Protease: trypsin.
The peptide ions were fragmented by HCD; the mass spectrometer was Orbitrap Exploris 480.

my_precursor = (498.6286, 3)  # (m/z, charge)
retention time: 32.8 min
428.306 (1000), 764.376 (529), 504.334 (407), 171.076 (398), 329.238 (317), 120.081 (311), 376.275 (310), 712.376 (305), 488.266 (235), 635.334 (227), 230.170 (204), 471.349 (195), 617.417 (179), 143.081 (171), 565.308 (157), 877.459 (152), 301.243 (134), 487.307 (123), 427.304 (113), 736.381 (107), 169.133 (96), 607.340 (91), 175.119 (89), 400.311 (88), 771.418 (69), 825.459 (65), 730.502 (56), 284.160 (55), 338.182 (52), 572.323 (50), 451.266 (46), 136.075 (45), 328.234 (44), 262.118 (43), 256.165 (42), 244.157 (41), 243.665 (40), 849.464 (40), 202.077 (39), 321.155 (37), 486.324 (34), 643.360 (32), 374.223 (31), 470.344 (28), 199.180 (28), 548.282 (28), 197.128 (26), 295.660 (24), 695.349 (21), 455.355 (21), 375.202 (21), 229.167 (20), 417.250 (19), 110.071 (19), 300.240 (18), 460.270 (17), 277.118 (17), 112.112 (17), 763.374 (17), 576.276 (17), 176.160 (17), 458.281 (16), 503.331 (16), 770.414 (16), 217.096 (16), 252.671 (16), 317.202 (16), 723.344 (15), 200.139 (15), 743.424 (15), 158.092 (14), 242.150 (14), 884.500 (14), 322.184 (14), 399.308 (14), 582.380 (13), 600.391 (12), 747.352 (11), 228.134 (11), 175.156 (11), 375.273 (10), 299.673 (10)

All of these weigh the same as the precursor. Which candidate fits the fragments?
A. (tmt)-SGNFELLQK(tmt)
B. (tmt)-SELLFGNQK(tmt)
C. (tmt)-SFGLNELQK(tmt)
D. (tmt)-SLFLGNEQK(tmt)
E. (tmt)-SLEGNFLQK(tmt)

A, which is (tmt)-SGNFELLQK(tmt). Count the b and y ions that match: 11 for A, 4 for B, 7 for C, 4 for D and 6 for E.

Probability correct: 99%
Fragment ions:
120.081,immonium F
230.170,intact tag
244.157,y2-NH3 2+
252.671,y2 2+
317.202,b1
374.223,b2
376.275,y1
460.270,a3
486.324,y2-H2O
487.307,y2-NH3
488.266,b3
504.334,y2
600.391,y3-NH3
607.340,a4
617.417,y3
635.334,b4
730.502,y4
736.381,a5
747.352,b5-NH3
764.376,b5
849.464,a6
877.459,b6